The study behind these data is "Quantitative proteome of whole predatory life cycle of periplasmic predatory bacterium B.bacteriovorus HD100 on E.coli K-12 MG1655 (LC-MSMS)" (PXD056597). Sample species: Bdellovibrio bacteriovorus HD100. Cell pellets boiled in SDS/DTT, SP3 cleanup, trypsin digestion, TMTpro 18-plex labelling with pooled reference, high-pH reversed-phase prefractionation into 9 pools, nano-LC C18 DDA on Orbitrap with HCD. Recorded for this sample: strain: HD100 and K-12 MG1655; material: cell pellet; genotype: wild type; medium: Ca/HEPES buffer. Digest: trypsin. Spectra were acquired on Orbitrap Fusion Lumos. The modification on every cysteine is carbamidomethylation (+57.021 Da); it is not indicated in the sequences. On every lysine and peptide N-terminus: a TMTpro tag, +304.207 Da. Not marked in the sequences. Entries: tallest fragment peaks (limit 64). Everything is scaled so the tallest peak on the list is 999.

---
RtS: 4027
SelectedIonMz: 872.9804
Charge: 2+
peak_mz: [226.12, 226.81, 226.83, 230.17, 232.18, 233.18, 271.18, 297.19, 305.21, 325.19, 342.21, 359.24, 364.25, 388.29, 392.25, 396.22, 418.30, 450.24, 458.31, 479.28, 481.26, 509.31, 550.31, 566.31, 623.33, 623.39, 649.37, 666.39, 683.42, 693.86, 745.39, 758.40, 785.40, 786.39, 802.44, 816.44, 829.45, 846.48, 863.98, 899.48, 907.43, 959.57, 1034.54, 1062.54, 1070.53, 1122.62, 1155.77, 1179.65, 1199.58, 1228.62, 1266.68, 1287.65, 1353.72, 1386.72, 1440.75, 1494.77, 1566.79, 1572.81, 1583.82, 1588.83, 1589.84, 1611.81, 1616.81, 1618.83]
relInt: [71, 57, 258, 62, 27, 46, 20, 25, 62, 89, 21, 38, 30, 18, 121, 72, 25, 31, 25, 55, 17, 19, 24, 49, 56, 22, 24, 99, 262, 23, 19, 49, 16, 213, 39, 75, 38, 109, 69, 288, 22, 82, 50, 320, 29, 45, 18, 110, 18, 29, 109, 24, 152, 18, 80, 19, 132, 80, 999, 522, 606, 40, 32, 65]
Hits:
  SSSGYLYPQVALR - 99%
Bonds covered: 9 of 12
Residues the ladder does not order: P8-Q9, A11-R13
Annotated peaks: y2-17 (271.18), whole tag (305.21), internal PQV (325.19), y6^2+ (342.21), y3 (359.24), a1 (364.25), b1 (392.25), internal PQVA (396.22), y4 (458.31), b2 (479.28), internal PQVAL (509.31), b3 (566.31), b4 (623.33), y6-17 (666.39), y6 (683.42), a5 (758.40), b5 (786.39), y7-17 (829.45), y7 (846.48), precursor-18^2+ (863.98), b6 (899.48), y8 (959.57), a7 (1034.54), b7 (1062.54), y9 (1122.62), y10 (1179.65), y11 (1266.68), b9 (1287.65), y12 (1353.72), b10 (1386.72)